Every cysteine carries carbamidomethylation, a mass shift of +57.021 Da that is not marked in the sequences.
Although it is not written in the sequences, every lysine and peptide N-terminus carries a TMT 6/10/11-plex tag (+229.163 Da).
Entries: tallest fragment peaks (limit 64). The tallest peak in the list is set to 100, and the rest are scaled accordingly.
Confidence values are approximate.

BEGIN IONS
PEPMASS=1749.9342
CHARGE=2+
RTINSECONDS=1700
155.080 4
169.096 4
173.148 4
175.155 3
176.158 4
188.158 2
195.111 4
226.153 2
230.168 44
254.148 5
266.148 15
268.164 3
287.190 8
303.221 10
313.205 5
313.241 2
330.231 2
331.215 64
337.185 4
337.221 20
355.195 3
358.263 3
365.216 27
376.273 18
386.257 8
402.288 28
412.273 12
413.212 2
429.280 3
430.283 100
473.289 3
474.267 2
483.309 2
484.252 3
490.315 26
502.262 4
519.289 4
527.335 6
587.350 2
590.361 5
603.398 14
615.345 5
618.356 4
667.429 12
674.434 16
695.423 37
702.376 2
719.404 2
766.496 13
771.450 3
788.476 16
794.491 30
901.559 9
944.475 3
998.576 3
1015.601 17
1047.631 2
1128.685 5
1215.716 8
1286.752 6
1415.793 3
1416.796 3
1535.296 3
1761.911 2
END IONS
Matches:
- TVPPAVPGVTFLSGGQSEEEASINLNAINK at M+1, probability 0.80
Measured neutral mass: 3497.854 Da (M+1 peak)
Assignments: b2 (430.283), b1 (331.215), cleaved tag (230.168), b5 (695.423), b6 (794.491), a2 (402.288), internal-VPPA (365.216), y2 (490.315), y1 (376.273), y7 (1015.601), y5 (788.476), y4 (674.434), internal-PPA (266.148), y3 (603.398), a6 (766.496), b2-18 (412.273), a5 (667.429), a1 (303.221), y6 (901.559), y9 (1215.716), b3 (527.335), y10 (1286.752), y8 (1128.685), internal-PGVTFL (615.345), internal-VPG (254.148), internal-PGVTF (502.262), internal-PA (169.096), internal-PPAVPG (519.289), internal-PG (155.080), internal-PP (195.111), y7-17 (998.576), internal-PGVT (355.195), y1-18 (358.263), internal-PAV (268.164), y2-17 (473.289), y11 isotope (1416.796), y11 (1415.793), y5-17 (771.450), b9 (1047.631), internal-NLNA (413.212)

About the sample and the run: The protein sample was treated with trypsin for digestion. How were the ions fragmented? By HCD.